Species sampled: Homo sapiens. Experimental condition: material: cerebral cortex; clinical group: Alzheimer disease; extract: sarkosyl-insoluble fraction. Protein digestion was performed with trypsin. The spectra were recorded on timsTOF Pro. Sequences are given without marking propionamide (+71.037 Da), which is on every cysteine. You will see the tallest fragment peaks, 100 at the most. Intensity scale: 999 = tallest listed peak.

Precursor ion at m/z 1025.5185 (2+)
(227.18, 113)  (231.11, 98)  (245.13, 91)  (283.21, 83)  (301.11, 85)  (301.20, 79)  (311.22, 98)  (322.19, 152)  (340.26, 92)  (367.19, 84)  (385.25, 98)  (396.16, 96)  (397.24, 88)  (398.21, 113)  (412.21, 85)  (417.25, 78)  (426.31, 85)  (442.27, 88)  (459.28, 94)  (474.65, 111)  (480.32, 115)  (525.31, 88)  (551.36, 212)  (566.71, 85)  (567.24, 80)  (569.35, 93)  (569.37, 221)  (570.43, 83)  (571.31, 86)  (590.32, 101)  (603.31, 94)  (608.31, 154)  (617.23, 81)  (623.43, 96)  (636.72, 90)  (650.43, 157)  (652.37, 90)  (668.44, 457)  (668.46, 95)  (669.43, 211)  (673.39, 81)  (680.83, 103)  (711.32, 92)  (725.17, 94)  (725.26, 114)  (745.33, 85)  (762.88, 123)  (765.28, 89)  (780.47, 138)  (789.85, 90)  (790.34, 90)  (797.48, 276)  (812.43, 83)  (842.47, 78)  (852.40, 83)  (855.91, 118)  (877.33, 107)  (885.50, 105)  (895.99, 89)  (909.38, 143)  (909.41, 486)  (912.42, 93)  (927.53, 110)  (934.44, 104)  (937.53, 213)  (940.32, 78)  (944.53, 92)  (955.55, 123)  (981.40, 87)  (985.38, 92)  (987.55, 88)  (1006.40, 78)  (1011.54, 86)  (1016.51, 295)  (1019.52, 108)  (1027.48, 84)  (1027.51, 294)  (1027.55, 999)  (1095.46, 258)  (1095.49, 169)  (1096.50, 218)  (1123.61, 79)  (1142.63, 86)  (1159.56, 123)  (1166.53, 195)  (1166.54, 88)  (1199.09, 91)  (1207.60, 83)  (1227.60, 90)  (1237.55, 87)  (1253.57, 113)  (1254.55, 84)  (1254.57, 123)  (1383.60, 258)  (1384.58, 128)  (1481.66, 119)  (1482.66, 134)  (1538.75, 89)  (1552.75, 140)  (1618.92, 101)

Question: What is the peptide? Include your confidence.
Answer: LLLGTAVESAWGDEQSAFR (99%)

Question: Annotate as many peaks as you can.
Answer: 322.19 -> y(2), 340.26 -> b(3), 480.32 -> b(5)-H2O, 551.36 -> b(6)-H2O, 569.37 -> b(6), 608.31 -> y(5), 650.43 -> b(7)-H2O, 668.44 -> b(7), 797.48 -> b(8), 852.40 -> y(7), 909.41 -> y(8), 912.42 -> y(17)++, 937.53 -> b(10)-H2O, 955.55 -> b(10), 1016.51 -> precursor-H2O++, 1095.49 -> y(9), 1096.50 -> y(9) M+1, 1123.61 -> b(11)-H2O, 1166.53 -> y(10), 1253.57 -> y(11), 1254.57 -> y(11) M+1, 1481.66 -> y(13), 1482.66 -> y(13) M+1, 1552.75 -> b(15)-H2O

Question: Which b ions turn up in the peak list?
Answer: b3, b6, b7, b8 and b10.

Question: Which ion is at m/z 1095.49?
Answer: m/z 1095.49 = y(9); the last 9 residues (WGDEQSAFR), charge 1+.